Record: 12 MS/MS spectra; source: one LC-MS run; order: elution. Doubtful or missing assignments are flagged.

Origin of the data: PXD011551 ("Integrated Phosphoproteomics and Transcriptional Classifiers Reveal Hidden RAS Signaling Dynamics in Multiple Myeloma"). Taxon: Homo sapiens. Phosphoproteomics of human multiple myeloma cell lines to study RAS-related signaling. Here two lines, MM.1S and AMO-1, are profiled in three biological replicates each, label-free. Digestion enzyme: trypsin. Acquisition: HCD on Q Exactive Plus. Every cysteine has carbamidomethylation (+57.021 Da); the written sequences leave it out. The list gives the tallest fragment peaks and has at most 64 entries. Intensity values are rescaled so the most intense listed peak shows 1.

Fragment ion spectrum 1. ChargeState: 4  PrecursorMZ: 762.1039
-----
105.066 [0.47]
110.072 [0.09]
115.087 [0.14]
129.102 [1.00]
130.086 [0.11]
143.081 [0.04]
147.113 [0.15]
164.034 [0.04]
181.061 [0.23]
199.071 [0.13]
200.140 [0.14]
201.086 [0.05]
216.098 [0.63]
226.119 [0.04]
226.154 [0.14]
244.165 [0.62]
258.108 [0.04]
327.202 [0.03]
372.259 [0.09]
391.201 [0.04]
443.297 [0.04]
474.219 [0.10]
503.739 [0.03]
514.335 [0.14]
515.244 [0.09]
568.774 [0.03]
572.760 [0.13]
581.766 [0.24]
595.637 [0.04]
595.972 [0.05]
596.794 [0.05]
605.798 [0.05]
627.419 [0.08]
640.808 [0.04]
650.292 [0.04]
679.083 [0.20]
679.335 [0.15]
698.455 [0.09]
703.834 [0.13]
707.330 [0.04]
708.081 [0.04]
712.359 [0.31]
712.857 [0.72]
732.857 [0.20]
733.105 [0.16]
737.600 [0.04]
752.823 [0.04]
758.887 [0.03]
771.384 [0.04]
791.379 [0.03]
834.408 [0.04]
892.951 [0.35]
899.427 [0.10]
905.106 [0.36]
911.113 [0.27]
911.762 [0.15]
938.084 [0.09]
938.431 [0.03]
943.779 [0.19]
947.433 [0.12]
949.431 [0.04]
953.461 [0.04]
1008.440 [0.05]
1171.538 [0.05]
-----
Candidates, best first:
1) SQPVREHDGSS(ph)PGNTGKENCEALAAKPK isolated at M+1 | 0.75
2) SQPVREHDGS(ph)SPGNTGKENCEALAAKPK isolated at M+1 | 0.15
Fragment annotation under the best match:
* 110.072 = imm(H)
* 129.102 = y1-H2O
* 130.086 = y1-NH3
* 147.113 = y1
* 199.071 = b2-NH3
* 216.098 = b2
* 226.154 = y2-H2O
* 244.165 = y2
* 327.202 = internal-ALAA
* 372.259 = y3
* 443.297 = y4
* 503.739 = b9^2
* 514.335 = y5
* 581.766 = b11-H3PO4^2
* 595.637 = y17^3
* 595.972 = y17^3 13C
* 627.419 = y6
* 698.455 = y7
* 708.081 = y26^4
* 758.887 = y14^2
* 892.951 = y17^2
* 943.779 = y26^3

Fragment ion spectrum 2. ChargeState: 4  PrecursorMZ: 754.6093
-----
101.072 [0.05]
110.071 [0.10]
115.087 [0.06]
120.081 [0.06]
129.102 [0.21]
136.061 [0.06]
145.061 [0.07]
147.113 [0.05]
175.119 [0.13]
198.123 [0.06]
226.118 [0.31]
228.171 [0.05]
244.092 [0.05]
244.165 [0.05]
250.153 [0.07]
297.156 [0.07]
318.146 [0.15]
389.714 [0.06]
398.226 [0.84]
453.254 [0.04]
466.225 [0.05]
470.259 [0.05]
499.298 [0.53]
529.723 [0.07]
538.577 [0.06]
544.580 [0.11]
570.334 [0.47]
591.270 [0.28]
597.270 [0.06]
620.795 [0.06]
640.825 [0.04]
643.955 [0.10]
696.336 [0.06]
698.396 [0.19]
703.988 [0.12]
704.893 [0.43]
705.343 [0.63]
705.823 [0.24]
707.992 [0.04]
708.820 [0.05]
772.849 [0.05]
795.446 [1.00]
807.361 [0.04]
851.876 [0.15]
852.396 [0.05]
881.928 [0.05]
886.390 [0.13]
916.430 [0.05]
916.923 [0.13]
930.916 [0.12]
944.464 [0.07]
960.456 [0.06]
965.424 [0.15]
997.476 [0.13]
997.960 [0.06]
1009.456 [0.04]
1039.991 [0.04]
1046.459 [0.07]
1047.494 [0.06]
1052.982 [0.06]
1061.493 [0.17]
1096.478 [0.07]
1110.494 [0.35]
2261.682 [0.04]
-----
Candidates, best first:
1) AEERPRRPS(ph)QEQSASASSGQPQAPLNR isolated at M+1 | 0.90
Chemical formula: C118H197N44O47P
Calculated monoisotopic mass: 3013.4115 Da
Fragment annotation:
* 101.072 = imm(Q)
* 145.061 = internal-SG
* 175.119 = y1
* 198.123 = internal-QP-CO
* 226.118 = internal-QP
* 250.153 = y4^2
* 297.156 = internal-PQA
* 389.714 = y7-NH3^2
* 398.226 = y7^2
* 499.298 = y4
* 544.580 = b13^3
* 570.334 = y5
* 597.270 = b15^3
* 698.396 = y6
* 708.820 = b11^2
* 772.849 = b12^2
* 795.446 = y7
* 807.361 = b13-H2O^2
* 851.876 = b14^2
* 881.928 = b16-H3PO4^2
* 886.390 = b15-H2O^2
* 930.916 = b16^2
* 965.424 = b17-H2O^2
* 997.476 = b19-H3PO4^2
* 1046.459 = b19^2
* 1061.493 = b20-H3PO4^2
* 1110.494 = b20^2

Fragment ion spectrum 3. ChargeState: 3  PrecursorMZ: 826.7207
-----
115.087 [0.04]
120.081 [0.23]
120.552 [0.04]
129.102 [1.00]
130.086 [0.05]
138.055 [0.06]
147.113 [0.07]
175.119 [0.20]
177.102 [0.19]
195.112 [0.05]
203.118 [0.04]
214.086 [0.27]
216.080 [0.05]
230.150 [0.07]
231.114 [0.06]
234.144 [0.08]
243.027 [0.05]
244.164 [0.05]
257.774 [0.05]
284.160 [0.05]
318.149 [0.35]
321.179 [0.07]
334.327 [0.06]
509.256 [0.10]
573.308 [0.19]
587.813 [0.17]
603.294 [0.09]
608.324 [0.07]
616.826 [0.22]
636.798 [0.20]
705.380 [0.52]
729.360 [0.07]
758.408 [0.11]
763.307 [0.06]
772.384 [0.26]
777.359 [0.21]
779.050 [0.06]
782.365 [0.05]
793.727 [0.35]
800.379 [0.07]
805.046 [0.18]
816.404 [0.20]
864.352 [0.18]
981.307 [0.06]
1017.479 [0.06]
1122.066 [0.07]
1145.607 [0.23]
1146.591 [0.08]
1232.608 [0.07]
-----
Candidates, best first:
1) FM(ox)EQSRS(ph)PSVSPSKQPVSTSSK isolated at M+1 | 0.75
2) FM(ox)EQS(ph)RSPSVSPSKQPVSTSSK isolated at M+1 | 0.15
3) anything else | 0.10
Fragment annotation under the best match:
* 120.081 = imm(F)
* 129.102 = y1-H2O
* 130.086 = y1-NH3
* 147.113 = y1
* 231.114 = b2-CH4SO
* 234.144 = y2
* 284.160 = internal-PSV
* 321.179 = y3
* 509.256 = y5
* 573.308 = y11^2
* 608.324 = y6
* 616.826 = y12^2
* 705.380 = y7
* 758.408 = y15^2
* 777.359 = y21^3
* 793.727 = precursor-H3PO4^3
* 805.046 = precursor-CH4SO^3
* 816.404 = y8-NH3
* 864.352 = b7-H3PO4
* 1145.607 = y11

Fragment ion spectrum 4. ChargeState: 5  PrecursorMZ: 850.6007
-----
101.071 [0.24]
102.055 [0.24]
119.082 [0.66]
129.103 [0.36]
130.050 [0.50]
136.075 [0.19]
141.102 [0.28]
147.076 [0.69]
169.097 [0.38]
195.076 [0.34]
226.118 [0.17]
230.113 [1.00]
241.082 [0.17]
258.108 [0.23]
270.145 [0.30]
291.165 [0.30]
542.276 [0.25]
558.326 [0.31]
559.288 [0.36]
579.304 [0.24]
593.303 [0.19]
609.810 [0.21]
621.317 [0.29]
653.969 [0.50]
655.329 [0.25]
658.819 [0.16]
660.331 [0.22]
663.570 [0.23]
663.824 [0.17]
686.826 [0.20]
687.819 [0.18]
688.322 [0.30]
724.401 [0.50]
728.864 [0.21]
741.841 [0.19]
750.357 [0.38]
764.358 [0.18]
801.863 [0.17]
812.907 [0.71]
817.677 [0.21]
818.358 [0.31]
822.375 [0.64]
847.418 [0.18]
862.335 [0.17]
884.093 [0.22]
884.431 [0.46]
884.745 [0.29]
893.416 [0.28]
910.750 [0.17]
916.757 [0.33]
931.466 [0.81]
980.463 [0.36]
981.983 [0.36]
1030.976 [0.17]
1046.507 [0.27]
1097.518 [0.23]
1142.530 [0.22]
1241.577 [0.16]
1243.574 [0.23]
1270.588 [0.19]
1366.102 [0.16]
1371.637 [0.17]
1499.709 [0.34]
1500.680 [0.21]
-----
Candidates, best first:
1) TQSEESRPQSLQQPATSTTETPAS(ph)PAHTTPQTQSTSGRR isolated at M+2 | 0.90
Chemical formula: C168H277N56O71P
Calculated monoisotopic mass: 4245.9524 Da
Fragment annotation:
* 101.071 = imm(Q)
* 102.055 = imm(E)
* 141.102 = internal-PA-CO
* 169.097 = internal-PA
* 226.118 = internal-PQ
* 230.113 = b2
* 270.145 = internal-PAT
* 542.276 = y15^3
* 559.288 = y10^2
* 609.810 = y11^2
* 653.969 = y18^3
* 660.331 = y12^2
* 728.864 = y13^2
* 741.841 = b13-NH3^2
* 750.357 = b13^2
* 764.358 = y21^3
* 812.907 = y15^2
* 818.358 = b7
* 847.418 = y16-H3PO4^2
* 916.757 = y26^3
* 931.466 = y18-H3PO4^2
* 980.463 = y18^2
* 981.983 = y19-H3PO4^2
* 1030.976 = y19^2
* 1046.507 = y20-H3PO4^2
* 1243.574 = b11
* 1366.102 = y26-NH3^2
* 1371.637 = b12
* 1499.709 = b13

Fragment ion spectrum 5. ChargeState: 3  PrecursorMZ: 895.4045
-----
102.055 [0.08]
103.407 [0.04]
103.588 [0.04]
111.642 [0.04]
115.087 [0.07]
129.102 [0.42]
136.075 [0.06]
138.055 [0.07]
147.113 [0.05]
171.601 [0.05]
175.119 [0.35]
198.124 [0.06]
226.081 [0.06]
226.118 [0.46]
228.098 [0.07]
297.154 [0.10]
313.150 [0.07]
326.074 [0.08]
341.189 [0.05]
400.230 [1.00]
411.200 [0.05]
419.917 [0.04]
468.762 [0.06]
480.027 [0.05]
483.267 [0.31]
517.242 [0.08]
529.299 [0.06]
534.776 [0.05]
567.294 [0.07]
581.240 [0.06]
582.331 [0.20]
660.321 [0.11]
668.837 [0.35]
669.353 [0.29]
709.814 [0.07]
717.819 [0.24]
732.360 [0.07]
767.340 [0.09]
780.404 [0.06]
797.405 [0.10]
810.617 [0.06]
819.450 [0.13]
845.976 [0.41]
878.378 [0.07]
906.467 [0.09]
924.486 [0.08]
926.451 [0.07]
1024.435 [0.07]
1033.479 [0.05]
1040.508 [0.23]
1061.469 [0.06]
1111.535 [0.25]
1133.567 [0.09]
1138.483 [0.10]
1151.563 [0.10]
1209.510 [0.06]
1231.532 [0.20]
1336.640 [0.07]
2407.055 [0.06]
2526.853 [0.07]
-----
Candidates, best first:
1) SGT(ph)PPRQGSITSPQANEQSVT(ph)PQR isolated at M+1 | 0.65
2) S(ph)GTPPRQGSITSPQANEQSVT(ph)PQR isolated at M+1 | 0.20
Fragment annotation under the best match:
* 102.055 = imm(E)
* 175.119 = y1
* 198.124 = internal-PQ-CO
* 226.118 = internal-PQ
* 228.098 = b3-H3PO4
* 297.154 = internal-PQA
* 313.150 = internal-SPQ
* 326.074 = b3
* 400.230 = y3
* 483.267 = y4-H3PO4
* 581.240 = y4
* 582.331 = y5-H3PO4
* 668.837 = y12-H3PO4^2
* 669.353 = y6-H3PO4
* 717.819 = y12^2
* 767.340 = y6
* 878.378 = y7-NH3
* 926.451 = y8-H3PO4
* 1024.435 = y8
* 1033.479 = a10
* 1040.508 = y9-H3PO4
* 1061.469 = b10
* 1111.535 = y10-H3PO4
* 1138.483 = y9
* 1151.563 = b12-H3PO4
* 1209.510 = y10
* 1231.532 = b12-H2O
* 1336.640 = y12-H3PO4

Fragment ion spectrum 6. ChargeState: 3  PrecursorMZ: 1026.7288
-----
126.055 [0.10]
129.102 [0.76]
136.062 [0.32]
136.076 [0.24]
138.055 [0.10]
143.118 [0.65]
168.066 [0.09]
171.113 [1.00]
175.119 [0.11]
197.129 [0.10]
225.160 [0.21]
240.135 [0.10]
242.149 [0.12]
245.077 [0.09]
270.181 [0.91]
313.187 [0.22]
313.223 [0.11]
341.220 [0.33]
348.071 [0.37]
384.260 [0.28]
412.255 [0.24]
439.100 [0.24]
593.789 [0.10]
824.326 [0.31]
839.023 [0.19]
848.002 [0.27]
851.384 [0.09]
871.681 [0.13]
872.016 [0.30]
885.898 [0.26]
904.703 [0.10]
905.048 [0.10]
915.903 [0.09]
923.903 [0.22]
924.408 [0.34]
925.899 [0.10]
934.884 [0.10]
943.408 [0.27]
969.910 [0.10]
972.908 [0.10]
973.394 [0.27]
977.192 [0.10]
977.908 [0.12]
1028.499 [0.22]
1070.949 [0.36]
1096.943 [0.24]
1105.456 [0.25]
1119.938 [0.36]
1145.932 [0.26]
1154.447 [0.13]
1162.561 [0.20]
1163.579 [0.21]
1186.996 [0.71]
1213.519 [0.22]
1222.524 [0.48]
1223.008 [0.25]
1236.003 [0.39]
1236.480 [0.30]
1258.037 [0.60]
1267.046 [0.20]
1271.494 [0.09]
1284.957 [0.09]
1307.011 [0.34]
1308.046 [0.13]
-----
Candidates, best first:
1) GLVAAYS(ph)GES(ph)DS(ph)EEEQERGGPEREEK | 0.75
2) GLVAAY(ph)SGES(ph)DS(ph)EEEQERGGPEREEK | 0.15
3) anything else | 0.10
Fragment annotation under the best match:
* 129.102 = y1-H2O
* 136.076 = imm(Y)
* 143.118 = a2
* 171.113 = b2
* 242.149 = internal-VAA
* 270.181 = b3
* 313.223 = a4
* 341.220 = b4
* 384.260 = a5
* 412.255 = b5
* 593.789 = y10^2
* 851.384 = y14^2
* 885.898 = y15-H3PO4^2
* 934.884 = y15^2
* 943.408 = y16-H3PO4^2
* 1119.938 = y19-H3PO4^2
* 1145.932 = b21-H3PO4^2
* 1284.957 = y21-H3PO4^2

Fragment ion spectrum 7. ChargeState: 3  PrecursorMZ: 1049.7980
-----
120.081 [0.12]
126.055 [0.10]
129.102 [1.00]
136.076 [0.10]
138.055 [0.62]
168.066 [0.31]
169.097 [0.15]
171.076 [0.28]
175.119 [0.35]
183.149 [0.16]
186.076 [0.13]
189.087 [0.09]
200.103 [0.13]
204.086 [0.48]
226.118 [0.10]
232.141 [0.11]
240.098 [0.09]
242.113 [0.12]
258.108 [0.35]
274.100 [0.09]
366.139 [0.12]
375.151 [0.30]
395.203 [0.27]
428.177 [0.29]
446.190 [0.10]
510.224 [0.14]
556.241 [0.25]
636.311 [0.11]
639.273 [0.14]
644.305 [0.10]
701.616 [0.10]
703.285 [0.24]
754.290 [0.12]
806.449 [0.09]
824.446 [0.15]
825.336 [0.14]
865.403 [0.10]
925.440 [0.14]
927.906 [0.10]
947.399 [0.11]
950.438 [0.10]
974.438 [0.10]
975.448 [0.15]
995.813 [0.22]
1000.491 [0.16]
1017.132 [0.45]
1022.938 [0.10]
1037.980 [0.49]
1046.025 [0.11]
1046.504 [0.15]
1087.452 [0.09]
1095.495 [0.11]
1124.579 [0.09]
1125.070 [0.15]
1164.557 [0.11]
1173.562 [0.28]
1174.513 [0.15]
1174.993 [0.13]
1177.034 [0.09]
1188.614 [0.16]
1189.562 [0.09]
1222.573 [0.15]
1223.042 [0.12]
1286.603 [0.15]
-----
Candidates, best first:
1) TSADAQEPASPVVSPQQS(ph)PPTS(ph)PHTWRK isolated at M+1 | 0.55
2) TSADAQEPASPVVS(ph)PQQSPPTS(ph)PHTWRK isolated at M+1 | 0.20
3) anything else | 0.25
Fragment annotation under the best match:
* 129.102 = y1-H2O
* 171.076 = b2-H2O
* 189.087 = b2
* 242.113 = b3-H2O
* 258.108 = internal-ADA
* 375.151 = b4
* 428.177 = b5-H2O
* 446.190 = b5
* 556.241 = b6-H2O
* 703.285 = b7
* 806.449 = y6-H2O
* 824.446 = y6
* 947.399 = y15^2
* 974.438 = y7-NH3
* 975.448 = y7-NH3 13C
* 1037.980 = y17-NH3^2
* 1046.025 = y18-H3PO4^2
* 1173.562 = y21-H3PO4^2
* 1188.614 = y10-H3PO4
* 1189.562 = y9
* 1222.573 = y21^2
* 1286.603 = y10

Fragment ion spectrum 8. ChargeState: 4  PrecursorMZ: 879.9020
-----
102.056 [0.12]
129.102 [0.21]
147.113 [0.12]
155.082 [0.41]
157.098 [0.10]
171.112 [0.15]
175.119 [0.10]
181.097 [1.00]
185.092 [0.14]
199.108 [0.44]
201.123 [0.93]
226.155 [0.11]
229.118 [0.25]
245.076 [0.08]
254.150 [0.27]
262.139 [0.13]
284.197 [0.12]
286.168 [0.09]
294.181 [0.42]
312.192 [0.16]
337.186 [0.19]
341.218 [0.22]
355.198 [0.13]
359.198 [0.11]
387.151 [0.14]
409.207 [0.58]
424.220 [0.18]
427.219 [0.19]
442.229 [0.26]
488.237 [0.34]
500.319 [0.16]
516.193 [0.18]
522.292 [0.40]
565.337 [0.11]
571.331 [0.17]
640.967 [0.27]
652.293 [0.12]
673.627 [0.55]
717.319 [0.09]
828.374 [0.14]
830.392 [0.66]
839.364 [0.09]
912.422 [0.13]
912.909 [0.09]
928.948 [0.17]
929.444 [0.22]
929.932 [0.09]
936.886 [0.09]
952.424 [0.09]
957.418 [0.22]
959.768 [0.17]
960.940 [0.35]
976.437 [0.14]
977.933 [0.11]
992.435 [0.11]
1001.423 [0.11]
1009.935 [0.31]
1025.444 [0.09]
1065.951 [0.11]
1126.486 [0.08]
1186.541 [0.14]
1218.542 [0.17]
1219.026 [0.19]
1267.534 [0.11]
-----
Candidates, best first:
1) DLPTIPGVTSPSSDEPPM(ox)EASQSHLRNS(ph)PEDK isolated at M+2 | 0.60
2) DLPTIPGVTSPSSDEPPM(ox)EAS(ph)QSHLRNSPEDK isolated at M+2 | 0.15
3) DLPTIPGVTSPSSDEPPM(ox)EASQS(ph)HLRNSPEDK isolated at M+2 | 0.15
Fragment annotation under the best match:
* 102.056 = imm(E)
* 129.102 = y1-H2O
* 147.113 = y1
* 201.123 = a2
* 229.118 = b2
* 254.150 = internal-PGV
* 262.139 = y2
* 294.181 = internal-LPT-H2O
* 312.192 = internal-LPT
* 355.198 = internal-PGVT
* 387.151 = internal-PSSD
* 409.207 = b4-H2O
* 427.219 = b4
* 442.229 = internal-PGVTS
* 488.237 = y4
* 516.193 = internal-PSSDE
* 522.292 = b5-H2O
* 565.337 = internal-PTIPGV
* 673.627 = y17^3
* 839.364 = y14^2
* 912.422 = y16-H3PO4^2
* 960.940 = y17-H3PO4^2
* 977.933 = y17-CH4SO^2
* 992.435 = y27^3
* 1001.423 = y17-NH3^2
* 1009.935 = y17^2
* 1065.951 = y18-NH3^2
* 1126.486 = y20-H3PO4^2
* 1218.542 = y22-H3PO4^2
* 1267.534 = y22^2

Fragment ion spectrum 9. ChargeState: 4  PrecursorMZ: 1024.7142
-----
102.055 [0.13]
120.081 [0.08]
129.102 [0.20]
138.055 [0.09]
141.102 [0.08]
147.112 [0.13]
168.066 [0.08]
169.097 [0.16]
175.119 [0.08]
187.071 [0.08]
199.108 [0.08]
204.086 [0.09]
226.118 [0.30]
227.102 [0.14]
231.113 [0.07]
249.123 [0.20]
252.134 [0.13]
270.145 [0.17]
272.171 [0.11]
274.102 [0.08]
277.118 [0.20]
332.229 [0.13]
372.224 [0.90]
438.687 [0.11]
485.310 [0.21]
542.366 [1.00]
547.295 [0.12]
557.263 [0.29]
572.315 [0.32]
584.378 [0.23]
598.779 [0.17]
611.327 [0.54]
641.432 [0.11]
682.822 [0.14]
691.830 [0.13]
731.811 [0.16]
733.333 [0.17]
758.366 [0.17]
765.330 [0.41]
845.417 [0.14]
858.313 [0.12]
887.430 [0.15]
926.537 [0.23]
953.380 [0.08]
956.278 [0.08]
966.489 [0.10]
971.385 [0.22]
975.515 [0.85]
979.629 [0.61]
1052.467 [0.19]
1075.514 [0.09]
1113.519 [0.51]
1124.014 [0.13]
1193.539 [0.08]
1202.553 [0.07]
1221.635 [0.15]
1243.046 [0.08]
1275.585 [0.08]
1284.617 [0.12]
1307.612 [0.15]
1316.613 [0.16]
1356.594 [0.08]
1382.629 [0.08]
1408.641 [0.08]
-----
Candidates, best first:
1) RYVQPPEM(ox)IGPMRPEQFSDEVEPAT(ph)PEEGEPATQR isolated at M+2 | 0.85
2) anything else | 0.15
Chemical formula: C172H266N47O63PS2
Calculated monoisotopic mass: 4092.8235 Da
Fragment annotation:
* 102.055 = imm(E)
* 120.081 = imm(F)
* 175.119 = y1
* 252.134 = internal-PAT-H2O
* 270.145 = internal-PAT
* 547.295 = b4
* 557.263 = y10^2
* 572.315 = y5
* 598.779 = y11-H3PO4^2
* 682.822 = y13-H3PO4^2
* 731.811 = y13^2
* 758.366 = y7
* 887.430 = y8
* 1113.519 = y10
* 1193.539 = b20-H2O^2
* 1202.553 = b20^2
* 1284.617 = b11
* 1307.612 = b22-H2O^2
* 1316.613 = b22^2
* 1356.594 = y24-H3PO4^2

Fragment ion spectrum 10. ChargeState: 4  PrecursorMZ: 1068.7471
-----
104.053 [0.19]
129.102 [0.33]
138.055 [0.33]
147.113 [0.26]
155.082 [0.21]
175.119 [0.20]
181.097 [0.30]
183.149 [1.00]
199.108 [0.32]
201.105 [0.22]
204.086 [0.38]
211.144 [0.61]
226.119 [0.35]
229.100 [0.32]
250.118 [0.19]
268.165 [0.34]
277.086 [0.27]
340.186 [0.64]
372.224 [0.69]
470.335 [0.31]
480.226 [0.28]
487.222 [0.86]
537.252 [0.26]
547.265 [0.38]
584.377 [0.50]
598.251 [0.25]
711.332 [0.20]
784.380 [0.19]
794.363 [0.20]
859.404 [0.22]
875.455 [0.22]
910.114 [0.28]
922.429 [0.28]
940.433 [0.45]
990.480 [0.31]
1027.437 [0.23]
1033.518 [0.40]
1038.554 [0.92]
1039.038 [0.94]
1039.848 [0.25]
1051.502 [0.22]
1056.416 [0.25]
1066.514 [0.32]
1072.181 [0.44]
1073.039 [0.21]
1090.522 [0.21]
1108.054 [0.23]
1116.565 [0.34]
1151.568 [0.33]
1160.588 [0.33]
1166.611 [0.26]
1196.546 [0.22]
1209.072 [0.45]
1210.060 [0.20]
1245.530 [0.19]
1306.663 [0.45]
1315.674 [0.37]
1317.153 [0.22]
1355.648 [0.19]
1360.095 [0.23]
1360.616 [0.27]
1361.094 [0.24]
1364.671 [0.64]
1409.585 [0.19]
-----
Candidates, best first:
1) SSS(ph)PTSSLTQPIEM(ox)PTLSSS(ph)PTEERPTVGPGQQDNPLLK isolated at M+2 | 0.30
2) SSSPTSS(ph)LTQPIEM(ox)PTLSSS(ph)PTEERPTVGPGQQDNPLLK isolated at M+2 | 0.15
3) SSSPTS(ph)SLTQPIEM(ox)PTLSSS(ph)PTEERPTVGPGQQDNPLLK isolated at M+2 | 0.10
4) SSSPTSSLT(ph)QPIEM(ox)PTLSSS(ph)PTEERPTVGPGQQDNPLLK isolated at M+2 | 0.05
5) anything else | 0.40
Fragment annotation under the best match:
* 104.053 = imm(M)
* 129.102 = y1-H2O
* 147.113 = y1
* 340.186 = internal-PIE
* 470.335 = y4
* 487.222 = internal-PIEM(ox)
* 584.377 = y5
* 910.114 = y25^3
* 1038.554 = y19^2
* 1056.416 = b10
* 1072.181 = y29^3
* 1073.039 = y20-H3PO4^2
* 1116.565 = y21-H3PO4^2
* 1166.611 = y11
* 1209.072 = y22^2
* 1315.674 = y25-H3PO4^2
* 1355.648 = y25-H2O^2
* 1364.671 = y25^2

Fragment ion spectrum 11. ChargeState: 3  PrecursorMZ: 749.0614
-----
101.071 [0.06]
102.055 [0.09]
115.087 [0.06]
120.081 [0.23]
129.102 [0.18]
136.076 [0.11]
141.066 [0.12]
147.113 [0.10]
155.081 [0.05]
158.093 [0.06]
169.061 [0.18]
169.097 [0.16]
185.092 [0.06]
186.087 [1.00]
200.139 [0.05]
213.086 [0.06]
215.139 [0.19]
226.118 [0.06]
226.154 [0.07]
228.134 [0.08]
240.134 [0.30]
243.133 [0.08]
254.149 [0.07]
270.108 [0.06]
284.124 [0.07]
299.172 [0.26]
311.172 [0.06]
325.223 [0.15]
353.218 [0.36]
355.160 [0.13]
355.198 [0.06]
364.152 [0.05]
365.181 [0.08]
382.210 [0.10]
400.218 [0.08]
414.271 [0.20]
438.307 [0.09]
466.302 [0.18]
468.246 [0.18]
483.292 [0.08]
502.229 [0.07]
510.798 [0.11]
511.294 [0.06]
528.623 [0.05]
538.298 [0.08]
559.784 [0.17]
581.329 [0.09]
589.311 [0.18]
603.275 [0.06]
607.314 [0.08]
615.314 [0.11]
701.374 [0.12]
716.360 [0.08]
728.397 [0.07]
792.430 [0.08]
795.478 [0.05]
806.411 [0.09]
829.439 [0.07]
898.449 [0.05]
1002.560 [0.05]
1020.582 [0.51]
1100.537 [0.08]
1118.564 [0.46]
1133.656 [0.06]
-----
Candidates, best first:
1) ANLTFDPAALLPGASPKS(ph)PGLK | 0.95
Chemical formula: C99H162N25O32P
Calculated monoisotopic mass: 2244.1555 Da
Fragment annotation:
* 120.081 = imm(F)
* 129.102 = y1-H2O
* 147.113 = y1
* 155.081 = internal-PG
* 158.093 = a2
* 169.061 = b2-NH3
* 169.097 = internal-PA
* 185.092 = internal-SP
* 186.087 = b2
* 200.139 = internal-NL-CO
* 213.086 = internal-DP
* 215.139 = internal-LT
* 226.118 = internal-PGA
* 226.154 = internal-PK
* 228.134 = internal-NL
* 240.134 = internal-PAA
* 284.124 = internal-DPA
* 299.172 = b3
* 353.218 = internal-PAAL
* 355.160 = internal-DPAA
* 364.152 = internal-TFD
* 382.210 = b4-H2O
* 400.218 = b4
* 414.271 = y4
* 466.302 = internal-PAALL
* 483.292 = y5-H3PO4
* 510.798 = y11-H3PO4^2
* 538.298 = internal-PGASPK
* 559.784 = y11^2
* 607.314 = y12-H2O^2
* 792.430 = y16^2
* 795.478 = y8-H3PO4
* 806.411 = y7
* 1020.582 = y11-H3PO4
* 1118.564 = y11

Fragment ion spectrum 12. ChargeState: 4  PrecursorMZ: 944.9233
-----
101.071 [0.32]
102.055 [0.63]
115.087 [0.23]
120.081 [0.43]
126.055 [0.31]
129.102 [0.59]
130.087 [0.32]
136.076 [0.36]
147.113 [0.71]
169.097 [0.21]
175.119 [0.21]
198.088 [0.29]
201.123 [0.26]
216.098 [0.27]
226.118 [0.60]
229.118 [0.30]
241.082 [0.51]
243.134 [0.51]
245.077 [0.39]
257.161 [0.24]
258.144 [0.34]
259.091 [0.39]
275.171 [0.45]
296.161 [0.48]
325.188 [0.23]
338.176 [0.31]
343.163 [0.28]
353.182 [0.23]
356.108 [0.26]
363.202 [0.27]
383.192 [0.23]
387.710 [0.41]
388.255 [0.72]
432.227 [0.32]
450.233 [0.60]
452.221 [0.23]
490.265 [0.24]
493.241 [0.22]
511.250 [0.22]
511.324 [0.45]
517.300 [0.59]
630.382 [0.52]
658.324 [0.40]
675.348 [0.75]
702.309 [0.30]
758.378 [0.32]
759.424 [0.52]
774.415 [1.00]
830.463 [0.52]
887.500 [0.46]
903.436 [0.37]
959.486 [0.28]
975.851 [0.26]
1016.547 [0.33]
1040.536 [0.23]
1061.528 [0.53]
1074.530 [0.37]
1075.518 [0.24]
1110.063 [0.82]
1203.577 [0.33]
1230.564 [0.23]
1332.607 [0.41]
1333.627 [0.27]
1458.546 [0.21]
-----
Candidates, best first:
1) VENM(ox)DISDEEEGGAPPPGS(ph)PQVLEEDEAELELQK | 0.45
2) VENM(ox)DIS(ph)DEEEGGAPPPGSPQVLEEDEAELELQK | 0.40
3) anything else | 0.15
Fragment annotation under the best match:
* 101.071 = imm(Q)
* 102.055 = imm(E)
* 129.102 = y1-H2O
* 130.087 = y1-NH3
* 147.113 = y1
* 201.123 = a2
* 226.118 = internal-GAP
* 229.118 = b2
* 257.161 = y2-H2O
* 258.144 = y2-NH3
* 275.171 = y2
* 325.188 = internal-PQV
* 343.163 = b3
* 363.202 = internal-APPP
* 388.255 = y3
* 517.300 = y4
* 630.382 = y5
* 759.424 = y6
* 830.463 = y7
* 1074.530 = y9
* 1203.577 = y10
* 1332.607 = y11